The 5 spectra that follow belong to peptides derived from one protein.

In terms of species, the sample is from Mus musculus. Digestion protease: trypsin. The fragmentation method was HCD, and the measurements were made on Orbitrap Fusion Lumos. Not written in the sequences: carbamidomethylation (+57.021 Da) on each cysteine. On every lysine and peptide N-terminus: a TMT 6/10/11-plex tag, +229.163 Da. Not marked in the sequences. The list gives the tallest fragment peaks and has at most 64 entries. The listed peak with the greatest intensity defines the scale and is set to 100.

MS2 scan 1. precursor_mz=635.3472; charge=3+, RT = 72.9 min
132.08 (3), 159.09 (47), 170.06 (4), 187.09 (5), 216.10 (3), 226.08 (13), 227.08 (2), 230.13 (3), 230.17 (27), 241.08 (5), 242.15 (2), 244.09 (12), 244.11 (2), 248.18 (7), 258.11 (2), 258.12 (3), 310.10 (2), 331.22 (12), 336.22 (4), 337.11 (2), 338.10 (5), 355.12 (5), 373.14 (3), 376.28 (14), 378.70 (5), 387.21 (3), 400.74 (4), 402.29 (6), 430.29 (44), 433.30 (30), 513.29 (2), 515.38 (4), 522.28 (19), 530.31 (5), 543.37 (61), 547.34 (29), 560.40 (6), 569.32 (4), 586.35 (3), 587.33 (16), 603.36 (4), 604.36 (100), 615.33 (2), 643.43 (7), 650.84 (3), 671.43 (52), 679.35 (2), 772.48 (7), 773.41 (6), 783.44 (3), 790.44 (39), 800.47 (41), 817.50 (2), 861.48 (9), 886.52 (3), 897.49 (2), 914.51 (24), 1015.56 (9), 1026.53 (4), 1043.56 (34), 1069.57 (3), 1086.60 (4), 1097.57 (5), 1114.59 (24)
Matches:
1. TVLQENEAWGNGK (prob. 99%)
Explained peaks:
- 376.28: y1
- 433.30: y2
- 547.34: y3
- 604.36: y4
- 790.44: y5
- 861.48: y6
- 331.22: b1
- 430.29: b2
- 543.37: b3
- 671.43: b4
- 800.47: b5
- 914.51: b6
- 1043.56: b7
- 1114.59: b8
- 530.31: y3-17
- 586.35: y4-18
- 587.33: y4-17
- 773.41: y5-17
- 387.21: y5-17(2+)
- 783.44: b5-17
- 897.49: b6-17
- 1026.53: b7-17
- 1097.57: b8-17
- 402.29: a2
- 515.38: a3
- 643.43: a4
- 772.48: a5
- 886.52: a6
- 1015.56: a7
- 1086.60: a8
- 216.10: internal EN-28
- 226.08: internal EN-18
- 230.13: internal AW-28
- 242.15: internal LQ
- 244.09: internal EN
- 244.11: internal WG
- 258.11: internal QE
- 258.12: internal AW
- 355.12: internal ENE-18
- 373.14: internal ENE
- 159.09: immonium W
- 230.17: whole tag

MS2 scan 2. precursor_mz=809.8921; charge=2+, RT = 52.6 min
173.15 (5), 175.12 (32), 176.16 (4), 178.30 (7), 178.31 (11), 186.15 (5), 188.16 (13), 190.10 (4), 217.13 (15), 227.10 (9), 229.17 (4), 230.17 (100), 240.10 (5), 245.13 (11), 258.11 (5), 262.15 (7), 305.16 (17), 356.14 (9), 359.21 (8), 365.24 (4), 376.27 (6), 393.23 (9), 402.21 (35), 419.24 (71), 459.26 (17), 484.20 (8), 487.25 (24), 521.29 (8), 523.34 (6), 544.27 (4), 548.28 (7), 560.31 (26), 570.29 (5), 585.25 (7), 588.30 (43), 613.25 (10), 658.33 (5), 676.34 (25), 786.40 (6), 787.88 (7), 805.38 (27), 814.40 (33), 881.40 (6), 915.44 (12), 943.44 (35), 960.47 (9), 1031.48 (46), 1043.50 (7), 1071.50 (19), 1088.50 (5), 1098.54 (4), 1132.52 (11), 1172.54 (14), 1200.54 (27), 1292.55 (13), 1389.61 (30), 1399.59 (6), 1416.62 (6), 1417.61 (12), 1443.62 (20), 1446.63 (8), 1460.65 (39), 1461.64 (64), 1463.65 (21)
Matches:
1. PCTPEEQEPFR (prob. 99%)
Explained peaks:
- 175.12: y1
- 419.24: y3
- 548.28: y4
- 676.34: y5
- 805.38: y6
- 1031.48: y8
- 1132.52: y9
- 1292.55: y10
- 487.25: b2
- 588.30: b3
- 814.40: b5
- 943.44: b6
- 1071.50: b7
- 1200.54: b8
- 305.16: y2-17
- 402.21: y3-17
- 658.33: y5-18
- 570.29: b3-18
- 459.26: a2
- 560.31: a3
- 786.40: a5
- 915.44: a6
- 1043.50: a7
- 1172.54: a8
- 217.13: internal PF-28
- 227.10: internal PE
- 240.10: internal EQ-18
- 245.13: internal PF
- 258.11: internal EQ
- 356.14: internal PEE
- 484.20: internal PEEQ
- 613.25: internal PEEQE
- 230.17: whole tag

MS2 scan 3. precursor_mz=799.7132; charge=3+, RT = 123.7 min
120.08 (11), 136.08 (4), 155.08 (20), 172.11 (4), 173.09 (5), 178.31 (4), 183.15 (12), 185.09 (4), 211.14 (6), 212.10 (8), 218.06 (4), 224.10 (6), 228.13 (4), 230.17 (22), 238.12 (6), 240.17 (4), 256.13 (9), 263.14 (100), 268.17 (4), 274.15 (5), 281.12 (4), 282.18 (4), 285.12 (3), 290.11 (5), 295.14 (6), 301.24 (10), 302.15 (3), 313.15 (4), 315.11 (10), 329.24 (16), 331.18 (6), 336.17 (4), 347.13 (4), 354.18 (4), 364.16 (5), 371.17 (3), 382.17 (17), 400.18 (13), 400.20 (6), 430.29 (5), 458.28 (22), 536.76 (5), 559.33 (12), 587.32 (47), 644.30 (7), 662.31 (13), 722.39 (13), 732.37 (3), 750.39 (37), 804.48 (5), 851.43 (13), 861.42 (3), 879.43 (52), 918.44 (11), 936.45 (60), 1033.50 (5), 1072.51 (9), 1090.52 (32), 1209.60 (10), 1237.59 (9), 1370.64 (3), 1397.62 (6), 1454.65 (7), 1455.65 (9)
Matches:
1. VEEYEGPGFCGPLAPGTGSPF (prob. 99%)
Explained peaks:
- 263.14: y2
- 662.31: y7
- 329.24: b1
- 458.28: b2
- 587.32: b3
- 750.39: b4
- 879.43: b5
- 936.45: b6
- 1033.50: b7
- 1090.52: b8
- 1237.59: b9
- 1397.62: b10
- 1454.65: b11
- 644.30: y7-18
- 732.37: b4-18
- 861.42: b5-18
- 918.44: b6-18
- 1072.51: b8-18
- 301.24: a1
- 430.29: a2
- 559.33: a3
- 722.39: a4
- 851.43: a5
- 1209.60: a9
- 155.08: internal GP
- 183.15: internal PL-28
- 185.09: internal SP
- 211.14: internal PL
- 212.10: internal GPG
- 218.06: internal CG
- 238.12: internal PGT-18
- 256.13: internal PGT
- 268.17: internal GPL
- 282.18: internal PLA
- 302.15: internal PGF
- 313.15: internal PGTG
- 315.11: internal CGP
- 400.18: internal PGTGS
- 120.08: immonium F
- 136.08: immonium Y
- 230.17: whole tag
- 1455.65: b11 13C

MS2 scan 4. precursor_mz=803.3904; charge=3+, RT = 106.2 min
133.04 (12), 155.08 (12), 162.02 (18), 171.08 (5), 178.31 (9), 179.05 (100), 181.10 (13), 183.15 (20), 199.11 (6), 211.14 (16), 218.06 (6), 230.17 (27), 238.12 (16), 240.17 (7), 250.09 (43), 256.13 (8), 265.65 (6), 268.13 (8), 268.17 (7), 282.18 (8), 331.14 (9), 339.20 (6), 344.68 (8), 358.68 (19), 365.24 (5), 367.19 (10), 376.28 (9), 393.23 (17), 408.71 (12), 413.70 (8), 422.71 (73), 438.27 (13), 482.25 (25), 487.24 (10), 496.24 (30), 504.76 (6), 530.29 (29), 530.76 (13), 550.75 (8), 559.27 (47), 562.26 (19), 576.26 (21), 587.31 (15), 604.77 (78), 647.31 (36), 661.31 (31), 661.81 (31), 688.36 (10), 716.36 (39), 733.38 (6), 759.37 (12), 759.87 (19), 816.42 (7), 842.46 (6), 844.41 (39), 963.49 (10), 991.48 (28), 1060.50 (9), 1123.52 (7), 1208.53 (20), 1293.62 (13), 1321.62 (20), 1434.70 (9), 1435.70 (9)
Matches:
1. YHGEQFCGLLTSPTGPLAAC (prob. 99%)
Explained peaks:
- 179.05: y1
- 250.09: y2
- 393.23: b1
- 530.29: b2
- 265.65: b2(2+)
- 587.31: b3
- 716.36: b4
- 358.68: b4(2+)
- 844.41: b5
- 422.71: b5(2+)
- 991.48: b6
- 496.24: b6(2+)
- 576.26: b7(2+)
- 1208.53: b8
- 604.77: b8(2+)
- 1321.62: b9
- 661.31: b9(2+)
- 1434.70: b10
- 413.70: b5-18(2+)
- 487.24: b6-18(2+)
- 759.37: b11-18(2+)
- 365.24: a1
- 688.36: a4
- 816.42: a5
- 963.49: a6
- 1293.62: a9
- 155.08: internal GP
- 181.10: internal PT-18
- 183.15: internal PL-28
- 199.11: internal PT
- 211.14: internal PL
- 218.06: internal CG
- 238.12: internal PTG-18
- 256.13: internal PTG
- 268.17: internal GPL
- 282.18: internal PLA
- 331.14: internal CGL
- 339.20: internal GPLA
- 133.04: immonium C(cam)
- 230.17: whole tag
- 661.81: b9(2+) 13C
- 759.87: b11-18(2+) 13C
- 1435.70: b10 13C

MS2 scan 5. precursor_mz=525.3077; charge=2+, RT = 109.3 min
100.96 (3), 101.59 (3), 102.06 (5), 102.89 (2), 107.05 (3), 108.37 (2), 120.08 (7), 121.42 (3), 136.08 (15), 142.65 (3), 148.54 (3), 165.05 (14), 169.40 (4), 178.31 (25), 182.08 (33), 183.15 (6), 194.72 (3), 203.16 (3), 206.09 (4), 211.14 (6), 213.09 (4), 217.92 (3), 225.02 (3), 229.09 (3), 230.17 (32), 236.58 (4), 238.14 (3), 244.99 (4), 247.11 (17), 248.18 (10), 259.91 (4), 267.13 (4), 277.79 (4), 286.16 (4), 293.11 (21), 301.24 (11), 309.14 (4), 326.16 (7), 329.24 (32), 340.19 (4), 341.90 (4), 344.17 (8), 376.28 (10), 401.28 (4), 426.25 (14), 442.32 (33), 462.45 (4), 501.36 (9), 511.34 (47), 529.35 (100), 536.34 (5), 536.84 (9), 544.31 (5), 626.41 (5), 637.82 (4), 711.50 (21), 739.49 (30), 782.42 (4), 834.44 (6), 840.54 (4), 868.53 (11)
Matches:
1. VLSPLEY (prob. 98%)
Explained peaks:
- 182.08: y1
- 329.24: b1
- 442.32: b2
- 529.35: b3
- 626.41: b4
- 739.49: b5
- 868.53: b6
- 293.11: y2-18
- 511.34: b3-18
- 301.24: a1
- 501.36: a3
- 711.50: a5
- 840.54: a6
- 183.15: internal PL-28
- 211.14: internal PL
- 340.19: internal PLE
- 102.06: immonium E
- 136.08: immonium Y
- 230.17: whole tag

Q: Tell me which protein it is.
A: Mucin-2 (Fcgbp, E9Q9C6).